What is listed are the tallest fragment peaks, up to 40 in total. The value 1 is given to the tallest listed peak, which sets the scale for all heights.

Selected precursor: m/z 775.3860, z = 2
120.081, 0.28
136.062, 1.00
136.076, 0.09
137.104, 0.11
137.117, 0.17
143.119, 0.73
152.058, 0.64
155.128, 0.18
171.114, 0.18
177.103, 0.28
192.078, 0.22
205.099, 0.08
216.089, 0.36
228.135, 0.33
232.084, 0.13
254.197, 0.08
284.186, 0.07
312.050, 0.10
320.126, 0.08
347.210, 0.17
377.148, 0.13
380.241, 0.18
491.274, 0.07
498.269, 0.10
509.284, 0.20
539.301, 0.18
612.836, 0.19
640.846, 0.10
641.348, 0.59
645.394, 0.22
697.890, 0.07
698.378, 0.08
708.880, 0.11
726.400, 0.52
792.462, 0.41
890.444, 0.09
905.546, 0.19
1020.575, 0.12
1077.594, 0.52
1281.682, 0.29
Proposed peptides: {"GIGFGDIFK[Label:13C(6)15N(2)]EGS[Phospho]VK[Label:13C(6)15N(2)]": "99%"}
Formula: C55[13C]12H105N12[15N]4O23P | Calculated mass: 1548.7560 Da | Matched intensity: 66% | Cleavages seen: 5 of 13 | Protein match: CD2-associated protein (CD2AP, Q9Y5K6) | Location: 213-226 | Protein's organism: Homo sapiens
Interpreted peaks: [(155.128, "y1"), (254.197, "y2"), (890.444, "y7"), (171.114, "b2"), (228.135, "b3"), (137.117, "y1-H2O"), (380.241, "y4-H3PO4"), (509.284, "y5-H3PO4"), (645.394, "y6-H3PO4"), (792.462, "y7-H3PO4"), (905.546, "y8-H3PO4"), (1020.575, "y9-H3PO4"), (1077.594, "y10-H3PO4"), (539.301, "y10-H3PO4 2+"), (612.836, "y11-H3PO4 2+"), (1281.682, "y12-H3PO4"), (641.348, "y12-H3PO4 2+"), (697.890, "y13-H3PO4 2+"), (143.119, "a2"), (726.400, "precursor-H3PO4 2+"), (177.103, "int(GF-CO)"), (205.099, "int(GF)"), (284.186, "int(FK[Label:13C(6)15N(2)])"), (320.126, "int(FGD)"), (377.148, "int(GFGD)"), (120.081, "immonium F")]

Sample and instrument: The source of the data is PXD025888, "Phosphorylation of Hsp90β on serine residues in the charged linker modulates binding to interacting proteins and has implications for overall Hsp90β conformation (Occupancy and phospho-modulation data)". This sample is of Homo sapiens origin. What were the spectra measured on? Orbitrap Fusion.